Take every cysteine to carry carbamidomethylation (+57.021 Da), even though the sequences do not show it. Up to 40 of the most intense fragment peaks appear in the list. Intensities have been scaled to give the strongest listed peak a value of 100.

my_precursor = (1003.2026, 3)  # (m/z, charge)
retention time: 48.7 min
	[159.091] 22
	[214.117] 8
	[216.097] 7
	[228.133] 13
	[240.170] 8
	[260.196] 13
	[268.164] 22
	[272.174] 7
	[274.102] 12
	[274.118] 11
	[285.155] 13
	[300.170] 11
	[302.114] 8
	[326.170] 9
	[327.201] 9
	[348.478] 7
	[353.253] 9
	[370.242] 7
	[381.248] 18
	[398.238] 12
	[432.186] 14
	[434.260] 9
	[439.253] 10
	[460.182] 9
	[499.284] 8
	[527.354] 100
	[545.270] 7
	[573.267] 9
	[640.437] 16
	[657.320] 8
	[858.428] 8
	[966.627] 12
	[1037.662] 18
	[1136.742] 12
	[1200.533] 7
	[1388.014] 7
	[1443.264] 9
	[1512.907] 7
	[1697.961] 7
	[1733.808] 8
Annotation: 260.20 (y2+ +LK), 527.35 (y5+ +PGI), 640.44 (y6+ +I), 966.63 (y9+ +VNI), 1037.66 (y10+ +A), 1136.74 (y11+ +V), 274.10 (b3+ +ASD), 460.18 (b4+ +W), 573.27 (b5+ +L), 432.19 (a4+), 545.27 (a5+), 214.12 (int. NV), 216.10 (int. SQ), 228.13 (int. NI), 268.16 (int. IPG), 272.17 (int. WL-CO), 274.12 (int. DW-CO), 285.16 (int. ANV), 300.17 (int. WL), 302.11 (int. DW), 327.20 (int. VNI), 381.25 (int. IIPG), 398.24 (int. IANV), 159.09 (immonium W)
Peptide: ASDWLSQEENADKIANVVAVNIIPGILK [90%]
PTMs: none
Monoisotopic mass: 3006.6026 Da
Precursor error: -5.5 ppm
Explained intensity: 75%
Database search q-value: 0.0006
Organism: Flavobacterium johnsoniae
Measured neutral mass: 3006.586 Da

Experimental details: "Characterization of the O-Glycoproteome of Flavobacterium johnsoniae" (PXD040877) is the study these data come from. The sample analysed here came from Flavobacterium johnsoniae UW101. Sample details: strain: UW101; material: soluble fraction; extract: SDS-PAGE gel bands, trypsin digest. Cleaved with trypsin. Tandem mass spectra were obtained on Orbitrap Fusion Lumos.